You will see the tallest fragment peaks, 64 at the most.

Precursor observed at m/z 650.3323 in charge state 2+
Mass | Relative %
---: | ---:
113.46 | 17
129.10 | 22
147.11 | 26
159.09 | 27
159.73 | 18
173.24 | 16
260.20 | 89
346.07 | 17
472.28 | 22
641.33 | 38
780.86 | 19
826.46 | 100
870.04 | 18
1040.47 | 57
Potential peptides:
1. EGWTPKEPDIK: 0.90
PTMs: none
Molecular formula: C59H90N14O19
Theoretical neutral mass: 1298.6507 Da
Intensity explained: 78%
Bond coverage: 4 of 10
Protein: Dihydroxy-acid dehydratase (ilvD, A0A4P9C8D8)
Protein positions: 521-531
Organism: Eubacterium maltosivorans
Order taken from the database: E1-T4, P5-E7, P8-D9
Assigned peaks: {"147.11": "y1 +K", "260.20": "y2 +I", "472.28": "y4 +PD", "826.46": "y7 +PKE", "1040.47": "b9", "129.10": "y1-18", "641.33": "precursor-18^2+", "159.09": "immonium W"}

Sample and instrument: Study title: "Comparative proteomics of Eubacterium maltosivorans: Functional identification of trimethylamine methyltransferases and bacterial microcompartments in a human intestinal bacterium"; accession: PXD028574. Origin (species): Eubacterium maltosivorans. Eubacterium maltosivorans, a human gut bacterium, was grown on different quaternary amines (carnitine, choline, betaine) and a further condition to identify proteins such as trimethylamine methyltransferases and bacterial microcompartment proteins involved in their degradation. Each condition was done in two biological replicates and analysed by shotgun proteomics. Conditions of this sample: material: cells; medium: basal medium with 2.5 g/L peptone and 2.5 g/L yeast extract; treatment: betaine; dose: 20 mM; time: late exponential phase. Proteolysis was carried out with trypsin. Fragmentation was carried out by HCD, with Orbitrap Exploris 480 as the instrument.